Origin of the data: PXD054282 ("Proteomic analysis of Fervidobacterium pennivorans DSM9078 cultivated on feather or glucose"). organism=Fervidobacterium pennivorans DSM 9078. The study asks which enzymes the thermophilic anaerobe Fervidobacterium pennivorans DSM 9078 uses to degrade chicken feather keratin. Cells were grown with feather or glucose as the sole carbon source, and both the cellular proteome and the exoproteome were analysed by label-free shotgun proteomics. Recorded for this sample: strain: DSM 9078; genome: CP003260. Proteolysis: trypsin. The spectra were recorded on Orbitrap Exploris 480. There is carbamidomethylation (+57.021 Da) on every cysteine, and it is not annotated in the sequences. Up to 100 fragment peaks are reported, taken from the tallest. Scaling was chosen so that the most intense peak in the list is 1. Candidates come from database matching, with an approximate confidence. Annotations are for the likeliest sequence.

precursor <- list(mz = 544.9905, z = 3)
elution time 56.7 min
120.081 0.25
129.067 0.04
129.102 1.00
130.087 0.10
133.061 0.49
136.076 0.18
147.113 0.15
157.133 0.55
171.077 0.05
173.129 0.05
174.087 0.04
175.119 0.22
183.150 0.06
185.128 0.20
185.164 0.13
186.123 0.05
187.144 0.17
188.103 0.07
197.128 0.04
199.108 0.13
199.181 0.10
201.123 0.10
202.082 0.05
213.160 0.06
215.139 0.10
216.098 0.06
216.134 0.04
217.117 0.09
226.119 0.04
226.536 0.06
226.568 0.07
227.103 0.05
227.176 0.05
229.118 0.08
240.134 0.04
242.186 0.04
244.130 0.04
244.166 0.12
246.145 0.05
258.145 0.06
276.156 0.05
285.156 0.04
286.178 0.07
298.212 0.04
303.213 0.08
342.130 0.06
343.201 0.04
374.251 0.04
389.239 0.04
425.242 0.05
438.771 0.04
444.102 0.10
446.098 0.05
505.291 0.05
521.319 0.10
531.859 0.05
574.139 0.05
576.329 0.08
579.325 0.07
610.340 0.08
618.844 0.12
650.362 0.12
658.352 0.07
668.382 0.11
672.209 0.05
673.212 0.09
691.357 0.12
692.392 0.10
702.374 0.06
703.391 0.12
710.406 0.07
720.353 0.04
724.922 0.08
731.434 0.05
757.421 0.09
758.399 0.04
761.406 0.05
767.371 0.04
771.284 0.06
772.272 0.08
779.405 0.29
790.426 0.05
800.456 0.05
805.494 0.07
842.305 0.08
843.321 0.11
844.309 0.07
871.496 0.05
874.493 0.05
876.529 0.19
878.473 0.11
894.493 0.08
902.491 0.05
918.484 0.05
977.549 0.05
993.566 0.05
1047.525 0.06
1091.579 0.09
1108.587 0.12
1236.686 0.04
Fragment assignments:
ion	m/z
y1 +K	147.11
y2 +E	276.16
y3 +I	389.24
y6 +DKV	731.43
y7 +Y	894.49
y8 +V	993.57
y9 +D	1108.59
y10 +K	1236.69
y10²⁺	618.84
y11²⁺ +V	668.38
y12²⁺ +I	724.92
b2 +AI	185.13
b3 +I	298.21
y1-H2O	129.10
y1-NH3	130.09
y2-H2O	258.15
a2	157.13
int(VKD)	343.20
imm. Y	136.08
Potential peptides:
1. AIIVKDVYDKVIEK, almost certain
Share of listed intensity explained: 32%
Cleavages seen: 10 of 13
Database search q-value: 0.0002
Species: Fervidobacterium pennivorans
Apparently also in the isolation window: NTSLKNVVEEFAKR, 3+, precursor 545.63. Ions: y1 175.12, b2 216.10, y2 303.21, y3 374.25, y4 521.32, y5 650.36, b6 658.35, b7 757.42, y6 779.41, y7 878.47, y9 1091.58